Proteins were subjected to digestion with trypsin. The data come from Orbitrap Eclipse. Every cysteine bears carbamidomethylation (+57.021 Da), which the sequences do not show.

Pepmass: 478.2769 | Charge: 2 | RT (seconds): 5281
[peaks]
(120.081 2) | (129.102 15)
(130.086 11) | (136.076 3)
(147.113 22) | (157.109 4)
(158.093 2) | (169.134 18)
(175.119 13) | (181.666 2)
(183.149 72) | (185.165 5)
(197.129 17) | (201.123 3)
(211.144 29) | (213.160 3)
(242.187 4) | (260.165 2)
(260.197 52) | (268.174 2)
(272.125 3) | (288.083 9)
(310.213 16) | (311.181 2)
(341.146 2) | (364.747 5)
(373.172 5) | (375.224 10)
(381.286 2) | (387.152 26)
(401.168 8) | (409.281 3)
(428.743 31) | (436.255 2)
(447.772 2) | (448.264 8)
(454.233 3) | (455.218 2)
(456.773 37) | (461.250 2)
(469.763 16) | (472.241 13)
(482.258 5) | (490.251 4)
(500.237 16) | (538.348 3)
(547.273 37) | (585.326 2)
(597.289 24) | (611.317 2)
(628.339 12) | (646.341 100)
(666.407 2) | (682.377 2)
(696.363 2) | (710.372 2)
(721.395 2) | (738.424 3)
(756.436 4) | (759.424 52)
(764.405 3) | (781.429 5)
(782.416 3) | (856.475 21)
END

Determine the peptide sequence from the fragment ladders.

For precursor m/z 478.2769 and charge 2+: neutral mass 954.539 Da.

y-ion ladder, read starting at the C-terminus, from H2O plus a proton (19.018):
y1 147.113: +128.095 = K
y2 260.197: +113.084 = L/I
y3 375.224: +115.027 = D
y4 490.251: +115.027 = D
y5 547.273: +57.022 = G
y6 646.341: +99.068 = V
y7 759.424: +113.083 = L/I
y8 856.475: +97.051 = P
MH+ minus the last y ion: 99.07 = V

The b-ion series, read from the N-terminus, with a start of 1.007 (one proton):
b2 197.129: +196.122 = perhaps P + V (order unknown)
b3 310.213: +113.084 = L/I
b4 409.281: +99.068 = V
b ion 696.363: +287.082 = an unassigned stretch
From the final b ion to the full peptide (MH+, water subtracted): 241.17 = perhaps K + L/I (order unknown)

The match is the peptide VPIVGDDIK. Its calculated mass is 954.539 Da. The steps do not tell L from I, so the letters chosen there are not shown by the ladders.

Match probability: 99%
What each peak is: 129.10 y1-H2O; 130.09 y1-NH3; 147.11 y1; 169.13 a2; 183.15 internal-PI-CO; 185.17 internal-IV-CO; 197.13 b2; 211.14 internal-PI; 213.16 internal-IV; 242.19 y2-H2O; 260.20 y2; 272.13 internal-VGD; 288.08 internal-GDD; 310.21 b3; 375.22 y3; 381.29 a4; 387.15 internal-VGDD; 401.17 internal-GDDI; 409.28 b4; 428.74 y8^2; 469.76 precursor-NH3^2; 472.24 y4-H2O; 482.26 internal-PIVGD; 490.25 y4; 547.27 y5; 597.29 internal-PIVGDD; 646.34 y6; 696.36 b7; 759.42 y7; 856.48 y8